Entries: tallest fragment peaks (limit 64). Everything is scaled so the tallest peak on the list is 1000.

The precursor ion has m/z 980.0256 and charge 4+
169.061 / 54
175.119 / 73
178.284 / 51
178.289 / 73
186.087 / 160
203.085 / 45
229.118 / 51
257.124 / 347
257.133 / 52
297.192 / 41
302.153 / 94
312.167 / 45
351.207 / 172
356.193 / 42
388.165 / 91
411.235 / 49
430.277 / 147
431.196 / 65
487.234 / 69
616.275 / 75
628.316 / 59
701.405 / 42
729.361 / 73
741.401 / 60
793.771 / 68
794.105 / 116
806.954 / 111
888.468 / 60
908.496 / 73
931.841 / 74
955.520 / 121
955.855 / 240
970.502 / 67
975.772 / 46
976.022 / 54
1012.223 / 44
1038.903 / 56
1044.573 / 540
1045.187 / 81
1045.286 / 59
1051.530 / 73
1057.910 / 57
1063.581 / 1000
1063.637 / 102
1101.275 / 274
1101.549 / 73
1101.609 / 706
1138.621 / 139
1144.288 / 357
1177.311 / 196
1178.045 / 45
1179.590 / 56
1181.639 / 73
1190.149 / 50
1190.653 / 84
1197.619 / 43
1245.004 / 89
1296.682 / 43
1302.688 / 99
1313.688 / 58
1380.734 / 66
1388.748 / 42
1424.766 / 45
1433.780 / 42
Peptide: GQAMVEIGPGLAALTEPVGERLDQLTVIELDRDLAAR (0.90)
Mods: none
Matched intensity: 76%
Protein match: Ribosomal RNA small subunit methyltransferase A (rsmA, Q8XA14)
Residues: 38-74
Neutral mass: 3916.073 Da
Assignments: 175.119 [y_1], 430.277 [y_4], 701.405 [y_6], 351.207 [y_6²⁺], 806.954 [y_14²⁺], 1063.581 [y_18²⁺], 1190.149 [y_21²⁺], 793.771 [y_21³⁺], 931.841 [y_25³⁺], 955.520 [y_26³⁺], 1012.223 [y_28³⁺], 1044.573 [y_29³⁺], 1101.275 [y_31³⁺], 1144.288 [y_32³⁺], 1177.311 [y_33³⁺], 186.087 [b_2], 257.124 [b_3], 388.165 [b_4], 487.234 [b_5], 616.275 [b_6], 729.361 [b_7], 1181.639 [y_21-NH3²⁺], 1296.682 [y_23-NH3²⁺], 1388.748 [y_25-NH3²⁺], 169.061 [b_2-NH3], 975.772 [precursor-NH3⁴⁺], 203.085 [int(AM)], 229.118 [int(VE)], 302.153 [int(AMV)], 431.196 [int(AMVE)], 794.105 [y_21³⁺ iso1], 955.855 [y_26³⁺ iso1], 976.022 [precursor-NH3⁴⁺ iso1], 1101.609 [y_31³⁺ iso1], 1190.653 [y_21²⁺ iso1]

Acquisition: The sample was obtained from Escherichia coli. Recorded for this sample: run type: fraction series; strain: K12; material: affinity pull-down eluate from cell lysate; genotype: SPA-tagged nusG; treatment: anti-FLAG pull-down, bait NusG; extract: sulfo-SDA crosslinked tryptic peptides, peptide size exclusion fraction; fraction: SEC fraction 05. The proteins had been digested by trypsin. What were the spectra measured on? Orbitrap Fusion Lumos.